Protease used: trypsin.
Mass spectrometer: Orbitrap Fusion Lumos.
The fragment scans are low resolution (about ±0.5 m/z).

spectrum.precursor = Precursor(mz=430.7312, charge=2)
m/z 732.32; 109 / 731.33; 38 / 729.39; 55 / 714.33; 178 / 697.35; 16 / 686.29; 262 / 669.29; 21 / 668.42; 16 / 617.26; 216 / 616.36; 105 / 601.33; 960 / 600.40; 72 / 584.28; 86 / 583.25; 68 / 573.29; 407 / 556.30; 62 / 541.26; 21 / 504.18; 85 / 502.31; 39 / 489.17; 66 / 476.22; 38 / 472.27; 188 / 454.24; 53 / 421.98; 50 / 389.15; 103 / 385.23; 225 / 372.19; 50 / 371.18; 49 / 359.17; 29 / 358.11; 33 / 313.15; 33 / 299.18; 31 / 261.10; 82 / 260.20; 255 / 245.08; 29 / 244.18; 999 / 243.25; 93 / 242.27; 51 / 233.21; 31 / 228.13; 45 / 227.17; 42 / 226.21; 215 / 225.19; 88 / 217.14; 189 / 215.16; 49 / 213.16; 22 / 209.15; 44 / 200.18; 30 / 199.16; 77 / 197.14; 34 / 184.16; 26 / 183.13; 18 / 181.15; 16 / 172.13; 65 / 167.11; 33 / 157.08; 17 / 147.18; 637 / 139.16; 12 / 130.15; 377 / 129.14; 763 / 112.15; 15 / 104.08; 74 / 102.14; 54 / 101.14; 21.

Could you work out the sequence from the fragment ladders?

At charge 2+, a precursor m/z of 430.7312 gives a neutral mass of 859.448 Da.

y ladder as read from the C-terminus, with water plus a proton (19.018) as the base:
y1 147.18: +128.16 = K/Q
y2 244.18: +97.00 = P
y3 359.17: +114.99 = D
y4 472.27: +113.10 = L/I
y5 601.33: +129.06 = E
y6 729.39: +128.06 = K/Q
Remaining mass between the last y ion and MH+: 131.07 = M

b series, N-terminal end first, starting from the mass of a proton (1.007):
b2 260.20: +259.19 = possibly C(+57.02) + V, or K/Q + M
b3 389.15: +128.95 = E
b4 502.31: +113.16 = L/I
b5 617.26: +114.95 = D
b6 714.33: +97.07 = P
Subtracting water and the last b ion from MH+: 128.11 = K/Q

MKELDPK, calculated mass 859.447 Da, is the peptide that was matched. The mass differences alone cannot distinguish L from I or K from Q.

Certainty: 99%
Peaks accounted for: y2 at 244.18 | y5 at 601.33 | y1-H2O at 129.14 | y1 at 147.18 | b2 at 260.20 | b5 at 617.26 | y2-H2O at 226.21 | y4 at 472.27 | b6 at 714.33 | b3 at 389.15 | y5-NH3 at 584.28 | y5-H2O at 583.25 | y6 at 729.39 | y4-H2O at 454.24 | b2-H2O at 242.27 | b3-NH3 at 372.19 | b3-H2O at 371.18 | b4 at 502.31 | y3 at 359.17 | b6-NH3 at 697.35